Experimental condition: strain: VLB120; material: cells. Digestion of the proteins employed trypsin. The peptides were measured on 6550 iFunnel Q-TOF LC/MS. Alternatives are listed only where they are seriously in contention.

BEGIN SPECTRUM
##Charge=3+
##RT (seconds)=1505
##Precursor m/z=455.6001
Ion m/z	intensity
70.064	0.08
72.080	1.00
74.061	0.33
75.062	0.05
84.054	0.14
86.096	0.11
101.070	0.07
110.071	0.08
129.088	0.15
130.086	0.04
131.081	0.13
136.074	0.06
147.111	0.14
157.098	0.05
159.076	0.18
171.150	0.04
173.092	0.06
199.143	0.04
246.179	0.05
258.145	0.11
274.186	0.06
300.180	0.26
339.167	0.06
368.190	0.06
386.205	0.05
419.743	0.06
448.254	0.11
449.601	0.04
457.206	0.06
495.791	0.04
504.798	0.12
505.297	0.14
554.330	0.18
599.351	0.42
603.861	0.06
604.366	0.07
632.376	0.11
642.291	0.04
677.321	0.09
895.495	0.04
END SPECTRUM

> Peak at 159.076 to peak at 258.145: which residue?
Observed 99.069, residue mass 99.068, matched to valine (V).

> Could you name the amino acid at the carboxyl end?
Lysine (K).

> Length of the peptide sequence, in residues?
Number of residues: 14.

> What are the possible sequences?
TGVVLGHEGIGVVK (99%)

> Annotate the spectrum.
immonium V	72.080
y_1++	74.061
immonium L/I	86.096
immonium H	110.071
y_1-NH3	130.086
a_2	131.081
y_1	147.111
int(GV)	157.098
b_2	159.076
int(VV-CO)	171.150
int(VV)	199.143
y_2	246.179
b_3	258.145
y_8++	419.743
y_9++	448.254
p-H2O+++	449.601
y_10-H2O++	495.791
y_10++	504.798
y_10++ 13C	505.297
y_11++	554.330
y_12++	603.861
y_12++ 13C	604.366
y_13++	632.376
y_9	895.495

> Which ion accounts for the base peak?
You are looking at immonium V at m/z 72.080, which corresponds to the immonium ion of valine.

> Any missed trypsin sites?
No.

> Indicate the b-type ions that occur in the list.
b2 and b3.

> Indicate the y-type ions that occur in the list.
y1, y2, y8, y9, y10, y11, y12 and y13.